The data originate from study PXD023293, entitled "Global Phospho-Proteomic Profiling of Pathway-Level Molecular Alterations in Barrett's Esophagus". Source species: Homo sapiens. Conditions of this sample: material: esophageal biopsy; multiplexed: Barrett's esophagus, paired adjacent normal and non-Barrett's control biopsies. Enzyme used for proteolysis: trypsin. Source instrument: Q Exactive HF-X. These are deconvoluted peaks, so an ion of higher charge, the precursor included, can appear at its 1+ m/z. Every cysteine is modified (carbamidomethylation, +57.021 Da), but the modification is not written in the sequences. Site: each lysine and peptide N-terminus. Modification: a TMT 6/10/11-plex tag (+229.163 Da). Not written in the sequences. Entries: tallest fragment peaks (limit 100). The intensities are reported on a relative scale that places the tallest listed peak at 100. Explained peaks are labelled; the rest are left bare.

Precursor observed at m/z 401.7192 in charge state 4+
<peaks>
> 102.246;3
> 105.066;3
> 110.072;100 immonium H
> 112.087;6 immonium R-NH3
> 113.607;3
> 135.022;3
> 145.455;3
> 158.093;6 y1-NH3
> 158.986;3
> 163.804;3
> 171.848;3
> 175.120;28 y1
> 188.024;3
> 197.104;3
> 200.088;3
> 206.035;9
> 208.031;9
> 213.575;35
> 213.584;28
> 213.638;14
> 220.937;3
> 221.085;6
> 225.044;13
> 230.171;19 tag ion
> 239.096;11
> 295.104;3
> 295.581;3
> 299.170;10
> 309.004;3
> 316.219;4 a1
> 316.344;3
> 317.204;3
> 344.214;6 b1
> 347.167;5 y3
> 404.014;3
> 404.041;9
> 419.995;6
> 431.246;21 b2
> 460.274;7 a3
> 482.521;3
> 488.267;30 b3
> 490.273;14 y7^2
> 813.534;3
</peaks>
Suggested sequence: NSGHSTSKGDR, almost certain, 99%
PTMs: only the fixed ones; Theoretical neutral mass: 1602.8480 Da; Mass error: -0.2 ppm; Backbone bonds with an ion: 6 of 10; Organism: Homo sapiens; Stretches of unproven order: S5-K8, G9-D10